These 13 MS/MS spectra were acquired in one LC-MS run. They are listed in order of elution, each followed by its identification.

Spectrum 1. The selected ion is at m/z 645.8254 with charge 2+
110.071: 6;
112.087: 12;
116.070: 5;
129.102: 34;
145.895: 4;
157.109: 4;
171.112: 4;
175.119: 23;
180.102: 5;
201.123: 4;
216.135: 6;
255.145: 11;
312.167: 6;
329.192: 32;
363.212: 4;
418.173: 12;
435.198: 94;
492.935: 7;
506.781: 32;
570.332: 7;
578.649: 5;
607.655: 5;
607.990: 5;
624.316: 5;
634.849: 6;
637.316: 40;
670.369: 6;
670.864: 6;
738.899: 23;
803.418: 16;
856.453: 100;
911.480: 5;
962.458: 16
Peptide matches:
1) RYDPLTSEGPR, strong
Modified residues: none | Chemical formula: C55H87N17O19 | Source protein: TonB1 protein (tonB1, A0A0H3C912) | Organism: Caulobacter vibrioides
Peak labels:
y8+	856.453
b3+	435.198
parent-NH3++	637.316
y3+	329.192
y1+	175.119
b8+	962.458
immonium R-NH3	112.087
b3-NH3+	418.173
y2-NH3+	255.145
y3-NH3+	312.167
y1-H2O+	157.109

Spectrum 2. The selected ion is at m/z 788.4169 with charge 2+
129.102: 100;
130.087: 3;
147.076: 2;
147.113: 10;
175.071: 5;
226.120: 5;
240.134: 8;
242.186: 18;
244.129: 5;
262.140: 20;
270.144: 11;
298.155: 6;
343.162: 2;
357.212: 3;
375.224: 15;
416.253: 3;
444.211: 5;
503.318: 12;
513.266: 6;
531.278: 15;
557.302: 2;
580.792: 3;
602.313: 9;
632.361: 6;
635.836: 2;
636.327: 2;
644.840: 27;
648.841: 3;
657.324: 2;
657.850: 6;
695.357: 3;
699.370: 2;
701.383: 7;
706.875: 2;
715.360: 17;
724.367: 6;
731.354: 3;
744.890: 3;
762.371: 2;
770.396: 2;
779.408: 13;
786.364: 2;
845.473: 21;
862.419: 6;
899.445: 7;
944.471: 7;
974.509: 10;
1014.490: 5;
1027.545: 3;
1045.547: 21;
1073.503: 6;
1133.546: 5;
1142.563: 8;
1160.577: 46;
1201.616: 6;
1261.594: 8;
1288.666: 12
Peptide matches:
1) SSLKDAEGGVEKLDK, very strong
Modified residues: none | Chemical formula: C66H114N18O26 | Source protein: TraB superfamily protein (CCNA_02312, A0A0H3CA42) | Organism: Caulobacter vibrioides
Peak labels:
y1-H2O+	129.102
y11+	1160.577
y12++	644.840
y10+	1045.547
y8+	845.473
y2+	262.140
internal LK	242.186
b14++	715.360
b5+	531.278
y3+	375.224
parent-H2O++	779.408
y12+	1288.666
y4+	503.318
b3-H2O+	270.144
y1+	147.113
y9+	974.509
b6+	602.313
y11-H2O+	1142.563
b10+	944.471
y13++	701.383
b11+	1073.503
b5-H2O+	513.266
b12+	1201.616
y5+	632.361
b13++	657.850
b2+	175.071
y2-H2O+	244.129
internal KDAE	444.211
y1-NH3+	130.087
y3-H2O+	357.212
b7+	731.354
y11++	580.792
b13-H2O++	648.841
y10-H2O+	1027.545
y14++	744.890
b4+	416.253
a2+	147.076
y12-H2O++	635.836
internal EGGV	343.162
y12-NH3++	636.327

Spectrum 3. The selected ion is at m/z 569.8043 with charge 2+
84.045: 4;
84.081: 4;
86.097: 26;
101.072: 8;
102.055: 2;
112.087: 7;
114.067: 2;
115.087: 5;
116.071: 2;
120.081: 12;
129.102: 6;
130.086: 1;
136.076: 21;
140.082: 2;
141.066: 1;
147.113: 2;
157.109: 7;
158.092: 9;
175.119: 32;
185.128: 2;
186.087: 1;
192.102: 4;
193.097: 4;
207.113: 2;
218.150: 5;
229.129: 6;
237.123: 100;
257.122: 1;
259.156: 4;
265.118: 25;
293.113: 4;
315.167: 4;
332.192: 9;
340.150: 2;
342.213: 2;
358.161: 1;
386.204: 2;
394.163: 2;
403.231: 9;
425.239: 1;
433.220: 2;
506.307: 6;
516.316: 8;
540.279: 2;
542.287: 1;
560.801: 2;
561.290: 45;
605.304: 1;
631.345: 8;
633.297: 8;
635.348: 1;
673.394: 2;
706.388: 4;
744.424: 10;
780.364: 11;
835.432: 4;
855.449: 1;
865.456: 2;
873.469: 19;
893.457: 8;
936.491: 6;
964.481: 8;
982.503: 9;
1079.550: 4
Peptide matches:
1) RFEAEFLAR, very strong
Modified residues: none | Chemical formula: C52H79N15O14 | Source protein: ATP synthase subunit alpha (atpA, B8H5I2) | Organism: Caulobacter vibrioides
Peak labels:
parent-NH3++	561.290
y1+	175.119
immonium L/I	86.097
immonium F	120.081
b6+	780.364
y8+	982.503
y1-NH3+	158.092
b5+	633.297
b7+	893.457
b8+	964.481
immonium R-NH3	112.087
y1-H2O+	157.109
y4+	506.307
y2-NH3+	229.129
a8+	936.491
y6+	706.388
y7+	835.432
immonium E-H2O	84.045
y3-NH3+	342.213
b3+	433.220
parent-H2O++	560.801
a7+	865.456
immonium E	102.055
y5+	635.348
a5+	605.304

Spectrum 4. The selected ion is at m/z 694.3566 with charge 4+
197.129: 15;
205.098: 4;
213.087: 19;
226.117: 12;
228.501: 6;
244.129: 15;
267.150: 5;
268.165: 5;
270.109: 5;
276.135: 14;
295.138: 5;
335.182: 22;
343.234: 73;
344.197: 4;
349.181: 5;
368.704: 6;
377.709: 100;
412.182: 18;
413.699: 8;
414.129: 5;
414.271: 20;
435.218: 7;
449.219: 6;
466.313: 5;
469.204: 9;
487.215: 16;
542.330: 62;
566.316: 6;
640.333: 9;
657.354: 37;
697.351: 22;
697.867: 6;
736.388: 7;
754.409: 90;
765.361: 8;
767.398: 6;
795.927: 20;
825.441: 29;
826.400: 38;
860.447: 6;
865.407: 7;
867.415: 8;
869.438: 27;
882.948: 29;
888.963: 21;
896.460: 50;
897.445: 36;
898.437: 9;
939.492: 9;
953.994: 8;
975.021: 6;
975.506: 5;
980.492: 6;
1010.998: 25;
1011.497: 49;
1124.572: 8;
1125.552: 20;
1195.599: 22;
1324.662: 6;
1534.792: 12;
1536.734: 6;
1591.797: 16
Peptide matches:
1) GEDKGPLEALDIRPVWEDPDGAAPVK, very strong
Modified residues: none | Chemical formula: C123H192N32O41 | Source protein: Fumarylacetoacetate hydrolase family protein (xylX, A0A0H3C4T2) | Organism: Caulobacter vibrioides
Peak labels:
y8++	377.709
y8+	754.409
y3+	343.234
y6+	542.330
b18++ M+1	1011.497
b8+	826.400
y7+	657.354
y16++	882.948
y15++	825.441
y9+	869.438
b18++	1010.998
b7+	697.351
b16++	888.963
y4+	414.271
b11+	1125.552
b15++	795.927
internal DP	213.087
b4-H2O+	412.182
b5+	487.215
internal DK	244.129
internal PV	197.129
b5-H2O+	469.204
y17++	939.492
y7-NH3+	640.333
b8++	413.699
y9++	435.218
b9++	449.219
b13++	697.867
y18++	975.021
y8-H2O++	368.704
internal IRPV	466.313
b7++	349.181
internal PDG	270.109
internal GPL	268.165

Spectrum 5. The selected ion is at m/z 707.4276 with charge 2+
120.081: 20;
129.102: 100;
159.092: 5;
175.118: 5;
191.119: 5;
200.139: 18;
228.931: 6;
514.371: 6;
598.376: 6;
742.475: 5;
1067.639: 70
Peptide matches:
1) FAKPLDLDLLLR, strong
Modified residues: none | Chemical formula: C67H112N16O17 | Source protein: 1-deoxy-D-xylulose-5-phosphate synthase (dxs, B8GXC4) | Organism: Caulobacter vibrioides
Peak labels:
y9+	1067.639
immonium F	120.081
internal AK	200.139
y4+	514.371
y10++	598.376
y1+	175.118
a2+	191.119
y6+	742.475

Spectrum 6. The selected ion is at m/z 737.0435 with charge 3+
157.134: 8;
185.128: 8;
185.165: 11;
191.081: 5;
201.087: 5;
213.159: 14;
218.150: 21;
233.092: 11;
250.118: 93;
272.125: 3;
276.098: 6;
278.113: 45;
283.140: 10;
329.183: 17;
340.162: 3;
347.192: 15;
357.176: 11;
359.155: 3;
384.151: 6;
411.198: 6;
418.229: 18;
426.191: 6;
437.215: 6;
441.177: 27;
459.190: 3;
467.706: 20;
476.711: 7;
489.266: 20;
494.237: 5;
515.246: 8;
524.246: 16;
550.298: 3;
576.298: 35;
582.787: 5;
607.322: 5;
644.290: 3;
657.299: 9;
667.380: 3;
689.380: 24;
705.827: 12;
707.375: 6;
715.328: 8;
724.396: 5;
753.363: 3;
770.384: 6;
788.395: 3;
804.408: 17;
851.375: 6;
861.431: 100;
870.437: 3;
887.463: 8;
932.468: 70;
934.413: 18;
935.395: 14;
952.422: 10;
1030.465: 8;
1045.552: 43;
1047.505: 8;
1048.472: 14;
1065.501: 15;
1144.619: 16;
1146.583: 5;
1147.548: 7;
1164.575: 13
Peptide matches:
1) NYYGPANATLVLAGDISAAEAK, very strong
Modified residues: none | Chemical formula: C98H153N25O33 | Source protein: M16 family peptidase (CCNA_02661, A0A0H3CB39) | Organism: Caulobacter vibrioides
Peak labels:
y9+	861.431
a2+	250.118
y10+	932.468
b2+	278.113
y11+	1045.552
y6+	576.298
b3+	441.177
y7+	689.380
y2+	218.150
y5+	489.266
b9-H2O+	934.413
y4+	418.229
y8+	804.408
y3-H2O+	329.183
y12+	1144.619
b10+	1065.501
y3+	347.192
internal LV	213.159
b9-NH3+	935.395
b10-NH3+	1048.472
b11+	1164.575
internal LV-CO	185.165
internal LAGD	357.176
b9+	952.422
internal PAN	283.140
internal LA-CO	157.134
internal LA	185.128
b11-NH3+	1147.548
b8+	851.375
internal AE	201.087
internal AAE	272.125
internal SAAE	359.155
internal GPAN	340.162

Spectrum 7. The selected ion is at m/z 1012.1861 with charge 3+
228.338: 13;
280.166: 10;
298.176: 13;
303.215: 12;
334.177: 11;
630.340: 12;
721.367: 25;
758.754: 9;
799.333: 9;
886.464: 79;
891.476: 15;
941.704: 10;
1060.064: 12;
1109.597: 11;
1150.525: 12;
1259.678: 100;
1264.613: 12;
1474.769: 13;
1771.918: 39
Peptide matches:
1) VGSNESGWVYALPVTSQPSALAVMTADRK, strong
Modified residues: none | Chemical formula: C133H212N36O43S | Source protein: Peptidyl-prolyl cis-trans isomerase (CCNA_01653, A0A0H3C9Y1) | Organism: Caulobacter vibrioides
Peak labels:
y12+	1259.678
y17++	886.464
y17+	1771.918
y6+	721.367
y8+	891.476
internal PVT	298.176
y14+	1474.769
y2+	303.215
y12++	630.340
y20++	1060.064
b11+	1150.525
y21++	1109.597
internal VYA	334.177
internal PVT-H2O	280.166
b8-H2O+	799.333

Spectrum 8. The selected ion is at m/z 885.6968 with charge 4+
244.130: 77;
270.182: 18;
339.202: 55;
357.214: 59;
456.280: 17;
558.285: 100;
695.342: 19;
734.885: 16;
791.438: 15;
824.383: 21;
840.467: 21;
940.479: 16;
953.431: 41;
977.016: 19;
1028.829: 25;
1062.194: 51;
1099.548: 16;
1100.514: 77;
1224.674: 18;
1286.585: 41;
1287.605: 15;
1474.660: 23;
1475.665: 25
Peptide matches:
1) DKLVSSEVRPAVEGLVSEGLSTWFEEHPNEAK, strong
Modified residues: none | Chemical formula: C156H243N41O53 | Source protein: DNA gyrase subunit B (gyrB, B8GXQ0) | Organism: Caulobacter vibrioides
Peak labels:
y5+	558.285
b2+	244.130
y9+	1100.514
b3+	357.214
b3-H2O+	339.202
y10+	1286.585
y8+	953.431
y28+++	1028.829
y12+ M+1	1475.665
y12+	1474.660
y7+	824.383
b16++	840.467
y6+	695.342
b19++	977.016
internal GLV	270.182
b4+	456.280
y30+++	1099.548

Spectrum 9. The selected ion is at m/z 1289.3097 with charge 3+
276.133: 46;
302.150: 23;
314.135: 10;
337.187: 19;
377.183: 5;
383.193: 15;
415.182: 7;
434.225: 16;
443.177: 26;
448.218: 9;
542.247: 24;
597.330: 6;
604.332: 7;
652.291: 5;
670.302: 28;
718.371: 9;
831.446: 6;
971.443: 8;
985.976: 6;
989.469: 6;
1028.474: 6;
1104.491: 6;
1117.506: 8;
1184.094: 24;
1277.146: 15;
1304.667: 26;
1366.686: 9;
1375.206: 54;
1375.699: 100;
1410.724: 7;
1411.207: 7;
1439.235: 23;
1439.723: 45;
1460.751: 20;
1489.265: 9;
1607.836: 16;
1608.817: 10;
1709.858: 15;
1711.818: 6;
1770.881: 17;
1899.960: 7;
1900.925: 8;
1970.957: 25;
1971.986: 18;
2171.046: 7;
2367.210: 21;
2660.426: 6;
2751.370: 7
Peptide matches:
1) ATFQPTDEVGAPVGEPVTVAEYFGVSEEKLNGLSAEK, strong
Modified residues: none | Chemical formula: C172H265N41O60 | Source protein: SapC surface layer protein (CCNA_00215, A0A0H3C4Q7) | Organism: Caulobacter vibrioides
Peak labels:
y26++ M+1	1375.699
y26++	1375.206
internal FQ	276.133
internal PTDE	443.177
y12+	1304.667
y18+	1970.957
internal PTDEV	542.247
y22++	1184.094
y28++	1439.235
b3-H2O+	302.150
y22+	2367.210
y14+	1460.751
y16+	1770.881
y4+	434.225
y15+	1607.836
y33++	1709.858
y24++	1277.146
internal PVGE	383.193
internal PTD	314.135
b4+	448.218
y26-NH3++	1366.686
y7+	718.371
b9-H2O+	971.443
b11+	1117.506
y6+	604.332
y17+	1899.960
y20+	2171.046
y27++	1410.724
b9+	989.469
b10-H2O+	1028.474
y8+	831.446
y18++	985.976
internal TFQ	377.183

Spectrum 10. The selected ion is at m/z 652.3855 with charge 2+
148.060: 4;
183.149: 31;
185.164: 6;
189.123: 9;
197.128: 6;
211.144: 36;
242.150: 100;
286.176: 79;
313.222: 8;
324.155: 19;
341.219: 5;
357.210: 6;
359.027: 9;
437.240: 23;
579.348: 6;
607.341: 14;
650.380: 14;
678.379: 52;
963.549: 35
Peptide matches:
1) GAIVPPEIGLAPLG, strong
Modified residues: none | Chemical formula: C61H102N14O17 | Source protein: 2-dehydro-3-deoxygluconokinase (CCNA_01110, A0A0H3C5K3) | Organism: Caulobacter vibrioides
Peak labels:
b3+	242.150
y3+	286.176
internal PL	211.144
y10+	963.549
internal PL-CO	183.149
internal PPEI	437.240
internal PPE	324.155
internal PPEIGL	607.341
y2+	189.123
a4+	313.222
y4+	357.210
internal VP	197.128
b4+	341.219

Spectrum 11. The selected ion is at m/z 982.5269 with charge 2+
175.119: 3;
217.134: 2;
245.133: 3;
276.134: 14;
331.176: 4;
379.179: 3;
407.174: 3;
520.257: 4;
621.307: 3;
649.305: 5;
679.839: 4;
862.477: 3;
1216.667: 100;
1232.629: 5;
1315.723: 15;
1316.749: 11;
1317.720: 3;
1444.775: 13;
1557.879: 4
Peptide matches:
1) AGFMLEVPASVVASYAPVR, strong
Modified residues: none | Chemical formula: C90H142N22O25S | Source protein: Iron-sulfur cluster carrier protein (CCNA_02180, A0A0H3CBE0) | Organism: Caulobacter vibrioides
Peak labels:
y12+	1216.667
y13+	1315.723
b3+	276.134
y14+	1444.775
b6+	649.305
b5+	520.257
a6+	621.307
y8+	862.477
b4+	407.174
y1+	175.119
internal ML	245.133
a4+	379.179
internal ML-CO	217.134

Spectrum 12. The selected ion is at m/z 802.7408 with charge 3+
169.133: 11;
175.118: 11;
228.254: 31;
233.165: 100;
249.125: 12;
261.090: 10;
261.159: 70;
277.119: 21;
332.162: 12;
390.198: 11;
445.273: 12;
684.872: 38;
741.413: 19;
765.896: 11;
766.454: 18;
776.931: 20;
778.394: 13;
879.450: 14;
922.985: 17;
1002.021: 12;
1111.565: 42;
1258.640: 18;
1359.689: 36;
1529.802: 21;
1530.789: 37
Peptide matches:
1) LFEMENIGLTFTEDALHQVAK, strong
Modified residues: none | Chemical formula: C108H168N26O34S | Source protein: ATP-dependent Clp protease ATP-binding subunit ClpX (clpX, B8GX14) | Organism: Caulobacter vibrioides
Peak labels:
a2+	233.165
b2+	261.159
y10+	1111.565
y12+	1359.689
y14+	1529.802
internal FE	277.119
y7+	766.454
y11+	1258.640
y4+	445.273
internal TF	249.125
b3+	390.198
internal EM	261.090

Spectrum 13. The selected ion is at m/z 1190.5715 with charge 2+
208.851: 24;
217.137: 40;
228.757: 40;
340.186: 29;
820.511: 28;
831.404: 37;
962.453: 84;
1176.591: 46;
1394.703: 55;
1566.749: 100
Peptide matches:
1) MIEPELTGDFATLMGWADQVR, strong
Modified residues: none | Chemical formula: C105H162N26O33S2 | Source protein: Pyruvate, phosphate dikinase (CCNA_01538, A0A0H3C7L8) | Organism: Caulobacter vibrioides
Peak labels:
y14+	1566.749
y8+	962.453
y12+	1394.703
y10+	1176.591
a2+	217.137
y7+	831.404

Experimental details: Sample species: Caulobacter vibrioides. Digestion: trypsin. Mass spectrometer: Q Exactive Plus. Fragmentation method: HCD.